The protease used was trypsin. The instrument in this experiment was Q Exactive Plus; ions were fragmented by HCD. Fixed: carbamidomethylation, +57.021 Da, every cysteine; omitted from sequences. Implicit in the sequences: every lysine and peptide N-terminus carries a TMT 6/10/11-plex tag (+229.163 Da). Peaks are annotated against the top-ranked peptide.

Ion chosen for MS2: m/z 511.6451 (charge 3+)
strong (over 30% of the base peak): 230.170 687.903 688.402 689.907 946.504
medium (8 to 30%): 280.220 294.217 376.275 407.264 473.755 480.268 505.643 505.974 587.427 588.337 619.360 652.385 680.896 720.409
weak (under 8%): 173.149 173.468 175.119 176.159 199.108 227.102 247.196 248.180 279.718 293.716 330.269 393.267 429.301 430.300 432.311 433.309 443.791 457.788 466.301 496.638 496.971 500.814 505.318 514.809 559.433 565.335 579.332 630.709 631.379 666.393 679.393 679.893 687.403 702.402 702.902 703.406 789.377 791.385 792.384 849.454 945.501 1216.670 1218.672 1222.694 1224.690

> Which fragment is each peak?
376.275 -> y1; 505.318 -> y2; 619.360 -> y3; 720.409 -> y4; 849.454 -> y5; 946.504 -> y6; 473.755 -> y6++; 587.427 -> b1; 294.217 -> b1++; 407.264 -> b3++; 457.788 -> b4++; 514.809 -> b5++; 579.332 -> b6++; 702.402 -> y4-H2O; 559.433 -> a1; 505.643 -> parent-H2O+++; 505.974 -> parent-NH3+++; 230.170 -> cleaved tag

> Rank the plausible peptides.
KPETNEK
Confidence: 99%

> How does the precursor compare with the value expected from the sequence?
The mass error is -2.8 ppm, as the calculated m/z is 511.6466.

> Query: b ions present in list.
b1, b3, b4, b5 and b6.